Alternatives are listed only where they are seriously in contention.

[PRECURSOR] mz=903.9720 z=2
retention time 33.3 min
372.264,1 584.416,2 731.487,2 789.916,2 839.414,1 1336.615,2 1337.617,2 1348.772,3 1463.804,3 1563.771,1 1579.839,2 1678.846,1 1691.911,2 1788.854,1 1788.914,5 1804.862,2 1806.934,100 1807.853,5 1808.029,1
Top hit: DIDDC(cam)KETVFIVKPK
Match confidence: highly likely
Other possibilities: none close
PTMs: carbamidomethylation on C5
Elemental formula: C80H131N19O26S
Cleavages seen: 9 of 14
Protein: Uncharacterized protein (D1632_17320, A0A3M7L5R2)
Position in protein: 92-106
Peaks accounted for:
372.264,y3
584.416,y5
731.487,y6
789.916,y13²⁺
1336.615,b11
1337.617,b11 isotope
1348.772,y11
1463.804,y12
1563.771,b13
1691.911,y14
1806.934,parent

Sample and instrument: The sample analysed here came from Chryseobacterium nematophagum. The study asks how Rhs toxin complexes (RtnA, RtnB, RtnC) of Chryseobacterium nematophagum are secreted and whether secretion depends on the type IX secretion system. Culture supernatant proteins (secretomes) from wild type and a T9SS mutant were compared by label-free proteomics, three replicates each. Sample conditions: material: culture supernatant (secreted proteins); time: overnight culture; extract: TCA precipitation. The proteins underwent trypsin digestion. The experiment used timsTOF HT as its mass spectrometer.